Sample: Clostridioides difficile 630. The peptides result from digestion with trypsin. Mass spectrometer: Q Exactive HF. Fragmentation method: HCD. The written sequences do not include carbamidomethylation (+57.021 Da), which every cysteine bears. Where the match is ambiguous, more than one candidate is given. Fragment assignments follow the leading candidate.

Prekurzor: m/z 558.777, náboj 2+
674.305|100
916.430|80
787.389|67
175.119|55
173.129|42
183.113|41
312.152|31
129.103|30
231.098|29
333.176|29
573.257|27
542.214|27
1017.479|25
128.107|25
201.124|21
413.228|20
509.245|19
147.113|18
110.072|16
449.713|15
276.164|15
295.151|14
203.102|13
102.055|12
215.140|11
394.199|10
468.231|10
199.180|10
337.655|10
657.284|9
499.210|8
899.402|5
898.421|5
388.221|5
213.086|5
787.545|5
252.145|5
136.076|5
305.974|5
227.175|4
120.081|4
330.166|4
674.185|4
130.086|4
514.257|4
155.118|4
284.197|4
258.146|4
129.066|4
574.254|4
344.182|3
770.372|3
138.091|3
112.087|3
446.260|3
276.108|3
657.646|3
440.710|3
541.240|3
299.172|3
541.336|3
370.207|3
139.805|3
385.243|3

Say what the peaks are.
y1	175.119
y2	276.164
y3	413.228
y4	573.257
y5	674.305
y5++	337.655
y6	787.389
y6++	394.199
y7	916.430
y8	1017.479
y8++	509.245
b2	201.124
b3	330.166
y5-NH3	657.284
y7-H2O	898.421
y7-NH3	899.402
y7-H2O++	449.713
b2-H2O	183.113
b3-H2O	312.152
a2	173.129
internal TE-CO	203.102
internal TE-H2O	213.086
internal IT	215.140
internal TE	231.098
internal TEI	344.182
imm. E	102.055
imm. H	110.072
imm. R-NH3	112.087

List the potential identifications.
VTEITCHTR [99%]